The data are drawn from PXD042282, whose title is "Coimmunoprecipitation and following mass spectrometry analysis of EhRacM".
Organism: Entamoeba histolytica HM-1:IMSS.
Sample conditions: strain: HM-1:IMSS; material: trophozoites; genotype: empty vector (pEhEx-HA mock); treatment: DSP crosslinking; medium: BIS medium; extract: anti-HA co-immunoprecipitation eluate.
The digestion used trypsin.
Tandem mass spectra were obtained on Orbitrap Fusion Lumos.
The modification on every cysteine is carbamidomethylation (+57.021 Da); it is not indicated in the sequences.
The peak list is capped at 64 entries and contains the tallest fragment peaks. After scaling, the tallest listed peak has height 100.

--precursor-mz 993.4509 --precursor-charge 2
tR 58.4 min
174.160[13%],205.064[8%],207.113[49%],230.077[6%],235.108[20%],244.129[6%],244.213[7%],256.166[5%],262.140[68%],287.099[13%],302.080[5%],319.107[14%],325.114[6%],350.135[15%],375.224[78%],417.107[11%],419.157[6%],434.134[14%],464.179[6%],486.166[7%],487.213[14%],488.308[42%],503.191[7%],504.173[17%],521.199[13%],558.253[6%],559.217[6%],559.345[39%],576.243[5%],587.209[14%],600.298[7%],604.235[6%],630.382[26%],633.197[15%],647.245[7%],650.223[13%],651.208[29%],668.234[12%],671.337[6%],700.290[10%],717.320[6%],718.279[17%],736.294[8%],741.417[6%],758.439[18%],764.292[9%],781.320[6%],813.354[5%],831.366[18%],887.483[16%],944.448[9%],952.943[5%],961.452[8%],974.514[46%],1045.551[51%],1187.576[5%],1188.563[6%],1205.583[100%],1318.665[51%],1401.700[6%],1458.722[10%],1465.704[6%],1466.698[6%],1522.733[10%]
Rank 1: SFDNGM[Oxidation]ICASEQAAIIDK (99%)
Molecular formula: C82H132N22O31S2
Error: +0.1 ppm
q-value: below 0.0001
Residues the ladder does not order: S1-F2, D17-K18
Annotation:
* 205.064 = int. GM[Oxidation]
* 207.113 = a2
* 230.077 = int. DN
* 235.108 = b2
* 244.129 = y2-H2O
* 256.166 = int. AAI
* 262.140 = y2
* 287.099 = int. DNG
* 319.107 = int. NGM[Oxidation]
* 350.135 = b3
* 375.224 = y3
* 434.134 = int. DNGM[Oxidation]
* 464.179 = b4
* 488.308 = y4
* 503.191 = b5-H2O
* 504.173 = b5-NH3
* 521.199 = b5
* 559.345 = y5
* 604.235 = b6-CH4SO
* 630.382 = y6
* 650.223 = b6-H2O
* 651.208 = b6-NH3
* 668.234 = b6
* 717.320 = b7-CH4SO
* 741.417 = y7-NH3
* 758.439 = y7
* 764.292 = b7-NH3
* 781.320 = b7
* 887.483 = y8
* 961.452 = parent-CH4SO²⁺
* 974.514 = y9
* 1045.551 = y10
* 1187.576 = y11-H2O
* 1188.563 = y11-NH3
* 1205.583 = y11
* 1318.665 = y12
* 1401.700 = y13-CH4SO
* 1458.722 = y14-CH4SO
* 1465.704 = y13
* 1466.698 = y13 13C
* 1522.733 = y14